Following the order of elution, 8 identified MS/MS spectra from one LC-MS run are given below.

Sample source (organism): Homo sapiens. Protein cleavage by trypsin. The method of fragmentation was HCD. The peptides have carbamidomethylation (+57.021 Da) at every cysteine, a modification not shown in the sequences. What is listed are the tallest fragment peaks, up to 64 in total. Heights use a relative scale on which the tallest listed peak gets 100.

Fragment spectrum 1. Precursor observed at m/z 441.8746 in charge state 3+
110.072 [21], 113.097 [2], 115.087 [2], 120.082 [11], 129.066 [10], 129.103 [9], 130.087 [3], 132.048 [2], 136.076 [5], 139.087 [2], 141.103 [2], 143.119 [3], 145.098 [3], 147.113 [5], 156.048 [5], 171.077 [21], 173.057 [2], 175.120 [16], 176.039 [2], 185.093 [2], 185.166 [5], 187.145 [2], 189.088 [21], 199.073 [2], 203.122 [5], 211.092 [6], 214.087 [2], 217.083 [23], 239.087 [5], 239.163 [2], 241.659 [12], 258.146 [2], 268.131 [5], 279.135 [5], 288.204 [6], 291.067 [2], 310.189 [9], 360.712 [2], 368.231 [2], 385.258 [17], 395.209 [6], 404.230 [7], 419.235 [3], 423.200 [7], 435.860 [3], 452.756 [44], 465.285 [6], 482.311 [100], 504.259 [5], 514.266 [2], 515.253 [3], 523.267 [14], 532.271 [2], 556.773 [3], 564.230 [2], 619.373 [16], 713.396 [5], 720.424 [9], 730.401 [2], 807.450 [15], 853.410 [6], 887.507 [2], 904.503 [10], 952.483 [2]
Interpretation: [Carbamyl]-TDCPSTHPPIR, probability 90%
Elemental formula: C54H86N18O19S
Peak assignments: immonium H 110.072; int ST-H2O 171.077; y1 175.120; int PS 185.093; int ST 189.088; y4++ 241.659; y2 288.204; y5++ 310.189; y6++ 360.712; y3-NH3 368.231; y3 385.258; y7++ 404.230; int PSTH 423.200; y8++ 452.756; y4-NH3 465.285; y4 482.311; y5 619.373; y6 720.424; y7 807.450; y8 904.503

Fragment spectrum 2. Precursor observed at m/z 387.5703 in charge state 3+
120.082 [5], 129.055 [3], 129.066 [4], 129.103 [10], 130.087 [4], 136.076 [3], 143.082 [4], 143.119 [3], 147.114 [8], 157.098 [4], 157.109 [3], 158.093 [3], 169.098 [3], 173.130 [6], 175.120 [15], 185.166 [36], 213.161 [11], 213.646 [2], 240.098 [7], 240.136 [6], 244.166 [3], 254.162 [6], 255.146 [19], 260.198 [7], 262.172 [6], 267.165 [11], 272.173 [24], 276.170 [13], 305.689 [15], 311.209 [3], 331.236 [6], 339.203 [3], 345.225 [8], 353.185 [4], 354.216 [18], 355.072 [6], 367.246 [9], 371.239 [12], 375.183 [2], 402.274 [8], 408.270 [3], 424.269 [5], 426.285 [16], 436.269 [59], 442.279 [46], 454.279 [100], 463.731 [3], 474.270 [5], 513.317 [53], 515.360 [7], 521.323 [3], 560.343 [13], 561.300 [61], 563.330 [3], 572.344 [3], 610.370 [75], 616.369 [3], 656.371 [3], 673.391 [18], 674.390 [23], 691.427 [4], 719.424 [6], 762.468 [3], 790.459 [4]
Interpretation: RPLSPPAAVPR, probability 99%
Elemental formula: C52H89N17O13
Peak assignments: int AA 143.082; y1-H2O 157.109; y1-NH3 158.093; int PA 169.098; y1 175.120; int PAA 240.136; b2 254.162; y2-NH3 255.146; b5-H2O++ 267.165; y2 272.173; b5++ 276.170; y6++ 305.689; int PAAV 339.203; int SPPA 353.185; y7++ 354.216; b3 367.246; y3 371.239; y4-H2O 424.269; a4 426.285; b4-H2O 436.269; y4 442.279; b4 454.279; y5 513.317; y6 610.370; a7 691.427; b7 719.424; a8 762.468; b8 790.459

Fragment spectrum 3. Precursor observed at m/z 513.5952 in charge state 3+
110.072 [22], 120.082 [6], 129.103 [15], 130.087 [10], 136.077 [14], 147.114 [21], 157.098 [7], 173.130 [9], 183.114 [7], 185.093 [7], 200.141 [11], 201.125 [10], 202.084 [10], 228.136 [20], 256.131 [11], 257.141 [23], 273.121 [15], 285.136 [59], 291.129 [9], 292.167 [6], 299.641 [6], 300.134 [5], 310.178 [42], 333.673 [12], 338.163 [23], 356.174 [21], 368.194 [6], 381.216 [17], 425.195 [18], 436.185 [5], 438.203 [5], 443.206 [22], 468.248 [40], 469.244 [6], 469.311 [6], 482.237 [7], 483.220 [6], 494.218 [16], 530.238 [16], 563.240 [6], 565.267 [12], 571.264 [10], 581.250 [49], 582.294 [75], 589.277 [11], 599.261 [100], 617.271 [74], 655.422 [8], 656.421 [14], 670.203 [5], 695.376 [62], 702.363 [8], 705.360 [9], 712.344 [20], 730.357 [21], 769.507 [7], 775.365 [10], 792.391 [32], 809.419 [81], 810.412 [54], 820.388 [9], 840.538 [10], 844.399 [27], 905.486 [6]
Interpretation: HFASSSLNLNSAYK, probability 99%
Elemental formula: C68H103N19O22
Peak assignments: immonium H 110.072; immonium F 120.082; y1-H2O 129.103; y1-NH3 130.087; immonium Y 136.077; y1 147.114; int SL-CO 173.130; int SL-H2O 183.114; int LN-CO 200.141; int SL 201.125; int NS 202.084; int LN 228.136; a2 257.141; int NSA 273.121; b2 285.136; y2-H2O 292.167; b6-H2O++ 300.134; y2 310.178; b3-H2O 338.163; b3 356.174; y3 381.216; b4-H2O 425.195; int NSAY 436.185; b4 443.206; y4 468.248; b5 530.238; y5-NH3 565.267; y5 582.294; a6 589.277; b6-H2O 599.261; b6 617.271; y6 695.376; a7 702.363; b7-H2O 712.344; b7 730.357; y7-NH3 792.391; y7 809.419; b8 844.399; y8-NH3 905.486

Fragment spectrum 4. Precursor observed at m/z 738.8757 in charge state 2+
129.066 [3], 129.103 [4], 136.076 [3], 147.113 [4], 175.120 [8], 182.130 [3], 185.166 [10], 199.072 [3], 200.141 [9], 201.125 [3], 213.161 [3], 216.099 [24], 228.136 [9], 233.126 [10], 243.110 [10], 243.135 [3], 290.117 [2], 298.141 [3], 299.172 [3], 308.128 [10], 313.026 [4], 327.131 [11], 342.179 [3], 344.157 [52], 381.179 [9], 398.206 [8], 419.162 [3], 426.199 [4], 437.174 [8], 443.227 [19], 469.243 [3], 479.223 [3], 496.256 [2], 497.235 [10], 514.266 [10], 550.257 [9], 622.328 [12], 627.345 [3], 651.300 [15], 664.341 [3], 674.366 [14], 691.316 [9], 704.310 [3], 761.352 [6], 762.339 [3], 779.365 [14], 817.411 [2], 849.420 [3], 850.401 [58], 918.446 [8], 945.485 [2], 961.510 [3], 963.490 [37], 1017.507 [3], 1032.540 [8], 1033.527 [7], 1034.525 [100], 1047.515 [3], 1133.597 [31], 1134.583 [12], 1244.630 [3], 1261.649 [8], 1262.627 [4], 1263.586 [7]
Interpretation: TNQVAIAQ[Deamidated]TLECK, probability 99%
Elemental formula: C61H105N17O23S
Peak assignments: y1-H2O 129.103; y1 147.113; b2-NH3 199.072; int QV-CO 200.141; b2 216.099; int QV 228.136; int NQ 243.110; int LE 243.135; y2-NH3 290.117; int QVA 299.172; b3-NH3 327.131; int NQV 342.179; b3 344.157; y6-H2O++ 381.179; y3-NH3 419.162; b4-NH3 426.199; b4 443.227; b5-H2O 496.256; b5-NH3 497.235; b5 514.266; y11-H2O++ 622.328; b6 627.345; y6-H2O 761.352; y6-NH3 762.339; y6 779.365; y7 850.401; y8-H2O 945.485; y8 963.490; y9-NH3 1017.507; y9 1034.525; y10 1133.597; y11-NH3 1244.630; y11 1261.649

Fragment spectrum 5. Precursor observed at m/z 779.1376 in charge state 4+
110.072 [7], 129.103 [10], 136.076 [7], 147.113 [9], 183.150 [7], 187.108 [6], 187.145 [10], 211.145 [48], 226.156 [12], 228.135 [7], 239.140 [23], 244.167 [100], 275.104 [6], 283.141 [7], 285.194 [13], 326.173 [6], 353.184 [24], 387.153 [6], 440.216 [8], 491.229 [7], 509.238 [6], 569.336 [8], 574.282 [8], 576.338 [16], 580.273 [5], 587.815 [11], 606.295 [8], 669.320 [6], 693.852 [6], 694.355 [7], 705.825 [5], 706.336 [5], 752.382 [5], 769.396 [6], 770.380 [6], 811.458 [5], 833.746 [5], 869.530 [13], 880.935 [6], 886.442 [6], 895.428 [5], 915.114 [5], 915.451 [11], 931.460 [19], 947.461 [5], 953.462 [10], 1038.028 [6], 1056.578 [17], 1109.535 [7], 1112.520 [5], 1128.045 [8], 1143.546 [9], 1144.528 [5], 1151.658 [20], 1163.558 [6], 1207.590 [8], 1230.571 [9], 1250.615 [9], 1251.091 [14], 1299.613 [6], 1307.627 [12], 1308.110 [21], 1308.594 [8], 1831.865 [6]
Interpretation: [Acetyl]-TLNSSAASQHPEYLVSPDPEHLEPIDPK, probability 90%
Elemental formula: C137H209N35O48
Peak assignments: immonium H 110.072; y1-H2O 129.103; immonium Y 136.076; y1 147.113; y2-H2O 226.156; b2-H2O 239.140; y2 244.167; int PID 326.173; b3-H2O 353.184; b4-H2O 440.216; int EHLE 509.238; y5 569.336; y10++ 587.815; int PEHLE 606.295; b7-H2O 669.320; y12++ 693.852; y12++ 13C 694.355; b13-H2O++ 705.825; y7 811.458; y25+++ 915.114; y25+++ 13C 915.451; y18++ 1038.028

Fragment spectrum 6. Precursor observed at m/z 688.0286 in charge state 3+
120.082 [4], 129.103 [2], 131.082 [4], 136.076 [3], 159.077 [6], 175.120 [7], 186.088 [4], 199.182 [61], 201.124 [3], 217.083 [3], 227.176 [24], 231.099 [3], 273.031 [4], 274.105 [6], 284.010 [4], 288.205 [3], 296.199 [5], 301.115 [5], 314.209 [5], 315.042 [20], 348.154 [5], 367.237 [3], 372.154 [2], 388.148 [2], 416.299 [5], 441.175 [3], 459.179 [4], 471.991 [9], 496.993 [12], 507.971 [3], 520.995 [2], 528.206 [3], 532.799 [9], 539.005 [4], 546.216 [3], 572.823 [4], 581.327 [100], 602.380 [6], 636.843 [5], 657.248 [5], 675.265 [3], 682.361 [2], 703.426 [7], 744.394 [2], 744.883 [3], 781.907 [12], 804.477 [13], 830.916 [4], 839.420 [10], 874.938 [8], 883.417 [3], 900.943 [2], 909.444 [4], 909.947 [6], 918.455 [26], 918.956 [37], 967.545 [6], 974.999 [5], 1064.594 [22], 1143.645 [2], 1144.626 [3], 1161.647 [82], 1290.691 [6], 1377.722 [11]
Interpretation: LLSADGQSEPPYTTWKIR, probability 99%
Elemental formula: C93H144N24O29
Peak assignments: int SA-CO 131.082; immonium Y 136.076; int SA 159.077; y1 175.120; int GQ 186.088; a2 199.182; int LS 201.124; int SE 217.083; b2 227.176; int SAD 274.105; y2 288.205; b3-H2O 296.199; int DGQ 301.115; b3 314.209; b4-H2O 367.237; int ADGQ 372.154; int DGQS 388.148; y3 416.299; y8++ 532.799; y9++ 581.327; y4 602.380; y10-H2O++ 636.843; y5 703.426; y12-H2O++ 744.394; y12-NH3++ 744.883; y13++ 781.907; y6 804.477; y14++ 839.420; y15++ 874.938; b9-H2O 883.417; y16-H2O++ 909.444; y16-NH3++ 909.947; y16++ 918.455; y16++ 13C 918.956; y7 967.545; y17++ 974.999; y8 1064.594; y9-H2O 1143.645; y9-NH3 1144.626; y9 1161.647; y10 1290.691; y11 1377.722

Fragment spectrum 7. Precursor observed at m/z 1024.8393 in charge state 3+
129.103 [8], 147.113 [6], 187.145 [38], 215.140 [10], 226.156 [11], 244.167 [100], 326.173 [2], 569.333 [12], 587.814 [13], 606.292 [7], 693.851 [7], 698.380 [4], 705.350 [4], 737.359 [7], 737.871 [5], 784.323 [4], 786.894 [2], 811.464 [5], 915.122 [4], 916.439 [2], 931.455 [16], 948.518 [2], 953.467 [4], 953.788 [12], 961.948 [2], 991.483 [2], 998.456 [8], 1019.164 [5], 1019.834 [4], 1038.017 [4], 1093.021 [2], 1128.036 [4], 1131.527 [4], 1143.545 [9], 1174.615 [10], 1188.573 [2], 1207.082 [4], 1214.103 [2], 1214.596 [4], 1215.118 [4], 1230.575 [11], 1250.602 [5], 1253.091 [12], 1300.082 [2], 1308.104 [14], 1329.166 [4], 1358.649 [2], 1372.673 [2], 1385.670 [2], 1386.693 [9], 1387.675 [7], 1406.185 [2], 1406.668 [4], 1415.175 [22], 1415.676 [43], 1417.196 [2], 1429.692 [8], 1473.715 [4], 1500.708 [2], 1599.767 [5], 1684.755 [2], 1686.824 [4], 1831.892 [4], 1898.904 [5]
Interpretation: TLNSSAASQ[Deamidated]HPEYLVSPDPEHLEPIDPK, probability 90%; else TLN[Deamidated]SSAASQHPEYLVSPDPEHLEPIDPK, probability 10%
The site of the modification is ambiguous.
Elemental formula: C135H206N34O48
Peak assignments, assuming the first: y1-H2O 129.103; y1 147.113; a2 187.145; b2 215.140; y2-H2O 226.156; y2 244.167; int PID 326.173; y5 569.333; y10++ 587.814; int PEHLE 606.292; y12++ 693.851; y6 698.380; y13++ 737.359; y14++ 786.894; y7 811.464; y8 948.518; b10 998.456; precursor-NH3+++ 1019.164; y18++ 1038.017; b21++ 1131.527; y10 1174.615; y21++ 1214.596; y24++ 1329.166; y25++ 1372.673; y12 1386.693; b26-H2O++ 1406.185; b26-NH3++ 1406.668; b26++ 1415.175; b26++ 13C 1415.676; y26++ 1429.692; y13 1473.715; b14 1500.708; b15 1599.767; b16 1686.824; y16-NH3 1831.892; b18 1898.904

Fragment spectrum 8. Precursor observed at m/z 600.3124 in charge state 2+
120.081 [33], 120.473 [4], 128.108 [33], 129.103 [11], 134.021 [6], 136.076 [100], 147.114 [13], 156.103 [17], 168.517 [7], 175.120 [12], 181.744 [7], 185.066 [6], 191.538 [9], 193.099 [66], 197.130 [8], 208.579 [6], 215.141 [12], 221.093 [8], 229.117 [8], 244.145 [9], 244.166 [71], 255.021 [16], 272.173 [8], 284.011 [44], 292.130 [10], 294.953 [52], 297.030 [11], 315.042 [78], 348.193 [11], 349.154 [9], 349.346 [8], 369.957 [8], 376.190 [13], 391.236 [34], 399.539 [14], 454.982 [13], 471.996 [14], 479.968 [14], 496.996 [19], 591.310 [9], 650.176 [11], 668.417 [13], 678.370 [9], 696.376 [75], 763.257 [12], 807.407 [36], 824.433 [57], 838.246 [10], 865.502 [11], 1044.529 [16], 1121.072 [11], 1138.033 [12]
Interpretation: [Acetyl]-LGYQGTFFPK, probability 99%
Elemental formula: C59H82N12O15
Peak assignments: immonium F 120.081; a1 128.108; y1-H2O 129.103; immonium Y 136.076; y1 147.114; b1 156.103; int GY-CO 193.099; int GY 221.093; y2 244.166; int YQ 292.130; a3 348.193; int GYQ 349.154; b3 376.190; y3 391.236; precursor-H2O++ 591.310; y6-H2O 678.370; y6 696.376; y7-NH3 807.407; y7 824.433; y9 1044.529